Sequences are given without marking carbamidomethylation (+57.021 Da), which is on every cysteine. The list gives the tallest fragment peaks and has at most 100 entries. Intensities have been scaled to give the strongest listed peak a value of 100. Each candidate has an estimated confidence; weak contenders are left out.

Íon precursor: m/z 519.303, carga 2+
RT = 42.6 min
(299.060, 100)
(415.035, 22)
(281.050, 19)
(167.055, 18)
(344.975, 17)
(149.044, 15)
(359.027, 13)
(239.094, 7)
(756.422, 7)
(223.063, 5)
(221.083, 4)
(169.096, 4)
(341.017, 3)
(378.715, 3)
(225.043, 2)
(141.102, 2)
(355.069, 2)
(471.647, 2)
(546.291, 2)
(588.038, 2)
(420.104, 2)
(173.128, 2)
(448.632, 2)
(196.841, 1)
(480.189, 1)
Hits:
1. APLPLEELR 90%
Modified residues: none
Explained intensity: 7%
Bonds covered: 3 of 8
Residues the ladder does not order: A1-P2, P4-L5, E6-R9
Annotated peaks: 141.102 -> a_2 | 169.096 -> b_2 | 378.715 -> y_6++ | 546.291 -> y_4 | 756.422 -> y_6

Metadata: Digestion enzyme: trypsin. Which instrument and fragmentation? Orbitrap Fusion Lumos and HCD.